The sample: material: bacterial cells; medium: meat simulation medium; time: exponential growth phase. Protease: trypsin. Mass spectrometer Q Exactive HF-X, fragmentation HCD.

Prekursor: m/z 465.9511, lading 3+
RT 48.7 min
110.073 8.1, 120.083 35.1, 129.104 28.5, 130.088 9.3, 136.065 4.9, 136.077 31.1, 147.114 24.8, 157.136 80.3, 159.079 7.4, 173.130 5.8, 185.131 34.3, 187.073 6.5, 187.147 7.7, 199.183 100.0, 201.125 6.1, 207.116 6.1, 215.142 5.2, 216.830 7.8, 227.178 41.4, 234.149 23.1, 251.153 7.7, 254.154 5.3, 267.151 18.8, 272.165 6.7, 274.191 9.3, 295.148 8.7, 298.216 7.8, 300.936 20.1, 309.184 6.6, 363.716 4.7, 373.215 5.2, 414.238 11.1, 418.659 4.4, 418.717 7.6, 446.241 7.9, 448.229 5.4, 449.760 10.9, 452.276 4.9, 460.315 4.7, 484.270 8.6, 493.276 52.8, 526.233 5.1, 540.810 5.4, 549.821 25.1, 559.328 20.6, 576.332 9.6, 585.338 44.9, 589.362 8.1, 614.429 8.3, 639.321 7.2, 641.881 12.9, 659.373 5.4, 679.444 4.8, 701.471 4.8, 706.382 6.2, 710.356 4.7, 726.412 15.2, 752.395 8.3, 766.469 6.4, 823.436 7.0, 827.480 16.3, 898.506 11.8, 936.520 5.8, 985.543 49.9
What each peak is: y1 +K 147.11 | y2 +S 234.15 | y4 +LL 460.32 | y5 +E 589.36 | y6²⁺ +H 363.72 | y7 +T 827.48 | y7²⁺ 414.24 | y8 +A 898.51 | y8²⁺ 449.76 | y9 +S 985.54 | y9²⁺ 493.28 | y10²⁺ +I 549.82 | y11²⁺ +A 585.34 | y12²⁺ +L 641.88 | b2 +IL 227.18 | b3 +A 298.22 | b9 936.52 | y1-H2O 129.10 | y1-NH3 130.09 | y9-H2O²⁺ 484.27 | y10-H2O²⁺ 540.81 | y11-H2O²⁺ 576.33 | a2 199.18 | internal LA-CO 157.14 | internal SA 159.08 | internal IS-CO 173.13 | internal LA 185.13 | internal IS 201.13 | internal AIS-H2O 254.15 | internal AIS 272.17 | internal ISAT 373.22 | imm H 110.07
Call: ILAISATHELLSK
Conf.: 0.99
Mods: none
Molecular formula: C63H110N16O19
Calculated monoisotopic mass: 1394.8133 Da
Mass error: +13.0 ppm
Bond coverage: 11 of 12
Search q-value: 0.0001
Organism: Carnobacterium maltaromaticum
Neutral mass: 1394.831 Da